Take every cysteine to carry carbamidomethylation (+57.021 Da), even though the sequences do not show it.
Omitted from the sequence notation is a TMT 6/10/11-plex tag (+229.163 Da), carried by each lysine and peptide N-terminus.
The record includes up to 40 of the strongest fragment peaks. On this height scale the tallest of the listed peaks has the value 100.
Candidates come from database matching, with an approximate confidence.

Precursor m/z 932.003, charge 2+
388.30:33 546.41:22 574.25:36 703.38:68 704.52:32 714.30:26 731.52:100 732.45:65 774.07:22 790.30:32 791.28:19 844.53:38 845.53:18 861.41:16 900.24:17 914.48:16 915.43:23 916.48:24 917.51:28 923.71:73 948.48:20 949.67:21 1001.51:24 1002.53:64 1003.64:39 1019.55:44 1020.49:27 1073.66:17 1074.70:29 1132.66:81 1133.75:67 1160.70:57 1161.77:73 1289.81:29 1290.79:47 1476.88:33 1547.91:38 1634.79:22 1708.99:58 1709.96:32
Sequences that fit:
* SAWESASALPAQFLR	near certain, 99%
Intensity explained: 61% | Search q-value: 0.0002
Fragment matches: 731.52 is y6; 844.53 is y7 +L; 915.43 is y8 +A; 1002.53 is y9 +S; 1073.66 is y10 +A; 1160.70 is y11 +S; 1289.81 is y12 +E; 774.07 is y14²⁺ +AW; 388.30 is b2 +SA; 574.25 is b3 +W; 703.38 is b4 +E; 790.30 is b5 +S; 861.41 is b6 +A; 948.48 is b7 +S; 1019.55 is b8 +A; 1132.66 is b9 +L; 1001.51 is b8-H2O; 546.41 is a3; 704.52 is b4 iso1; 791.28 is b5 iso1; 845.53 is y7 iso1; 1003.64 is y9 iso1; 1020.49 is b8 iso1; 1133.75 is b9 iso1

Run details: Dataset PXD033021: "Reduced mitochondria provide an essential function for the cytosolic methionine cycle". Source species: Paratrimastix pyriformis. Conditions of this sample: material: cells; tmt channels: differential centrifugation subcellular fractions (LOPIT). The protease here was trypsin. The mass spectrometer used was Orbitrap Fusion, with CID as the fragmentation method. Fragment tolerance: 0.5 m/z.